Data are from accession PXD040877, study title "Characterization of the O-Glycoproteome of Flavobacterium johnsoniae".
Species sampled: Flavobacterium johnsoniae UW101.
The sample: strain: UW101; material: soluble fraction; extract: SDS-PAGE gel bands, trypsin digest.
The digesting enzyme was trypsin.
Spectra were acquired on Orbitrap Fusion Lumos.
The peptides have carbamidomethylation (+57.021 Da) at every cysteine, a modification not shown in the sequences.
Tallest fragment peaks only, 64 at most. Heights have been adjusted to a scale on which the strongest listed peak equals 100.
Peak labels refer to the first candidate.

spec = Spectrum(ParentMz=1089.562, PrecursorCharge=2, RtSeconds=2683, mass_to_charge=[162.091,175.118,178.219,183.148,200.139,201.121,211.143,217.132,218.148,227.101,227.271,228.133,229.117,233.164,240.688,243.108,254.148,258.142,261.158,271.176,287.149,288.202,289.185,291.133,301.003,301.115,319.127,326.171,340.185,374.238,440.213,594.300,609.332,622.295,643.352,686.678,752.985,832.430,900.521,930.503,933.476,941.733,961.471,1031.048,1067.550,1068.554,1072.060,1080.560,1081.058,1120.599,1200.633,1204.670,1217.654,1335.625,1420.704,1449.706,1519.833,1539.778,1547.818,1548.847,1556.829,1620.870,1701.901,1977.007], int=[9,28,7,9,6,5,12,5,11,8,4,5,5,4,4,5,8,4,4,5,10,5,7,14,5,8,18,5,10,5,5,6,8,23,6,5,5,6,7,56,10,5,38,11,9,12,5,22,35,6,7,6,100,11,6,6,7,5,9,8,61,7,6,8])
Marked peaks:
- y12, 1217.654
- y15, 1556.829
- y17(2+), 930.503
- b7, 961.471
- parent-NH3(2+), 1081.058
- y1, 175.118
- b4, 622.295
- parent-H2O(2+), 1080.560
- b2, 319.127
- a2, 291.133
- internal-PL, 211.143
- b11, 1335.625
- internal-PLE, 340.185
- a7, 933.476
- a1, 162.091
- internal-PL-CO, 183.148
- b2-H2O, 301.115
- internal-EP, 227.101
- y12(2+), 609.332
- y12-NH3, 1200.633
- y9, 900.521
- y11, 1120.599
- b6, 832.430
- a4, 594.300
- y2-NH3, 271.176
- internal-TV, 201.121
- internal-GNA, 243.108
- y2, 288.202
- internal-TVG, 258.142
Assignment: [Acetyl]-FEFRPLEPGYGLTVGNALR - high
Matched intensity: 70% | Backbone bonds with an ion: 9 of 18 | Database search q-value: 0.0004 | Protein: DNA-directed RNA polymerase subunit alpha (rpoA, A5FN15) | Protein positions: 24-42 | Organism: Flavobacterium johnsoniae